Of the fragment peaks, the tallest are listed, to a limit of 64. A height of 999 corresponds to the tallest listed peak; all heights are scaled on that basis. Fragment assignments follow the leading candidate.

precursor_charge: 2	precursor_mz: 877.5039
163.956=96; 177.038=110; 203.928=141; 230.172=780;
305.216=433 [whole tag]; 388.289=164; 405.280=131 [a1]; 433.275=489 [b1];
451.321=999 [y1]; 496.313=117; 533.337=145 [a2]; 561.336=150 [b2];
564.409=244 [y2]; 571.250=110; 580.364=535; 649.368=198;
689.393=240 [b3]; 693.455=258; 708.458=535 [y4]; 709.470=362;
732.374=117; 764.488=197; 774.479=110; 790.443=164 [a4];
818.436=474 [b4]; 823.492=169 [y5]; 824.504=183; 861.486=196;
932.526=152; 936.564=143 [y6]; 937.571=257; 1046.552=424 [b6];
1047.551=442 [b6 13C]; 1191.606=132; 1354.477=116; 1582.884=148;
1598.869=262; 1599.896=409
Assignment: [+304.2071]-QQQELDGSLK[+304.2071]
Probability correct: 99%
PTMs: a TMTpro tag on the N-terminus and a TMTpro tag on K10 | Precursor mass error: +3.7 ppm | Cleavages seen: 8 of 9 | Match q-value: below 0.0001 | Organism: Mus musculus | Neutral mass: 1752.993 Da | Residues whose order the peaks leave open: G7-S8

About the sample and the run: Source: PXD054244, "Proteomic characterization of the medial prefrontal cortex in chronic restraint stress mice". Taxonomy: Mus musculus. Experimental condition: material: medial prefrontal cortex. The peptides come from proteins digested with trypsin. The mass spectrometer used for acquisition was Orbitrap Fusion Lumos.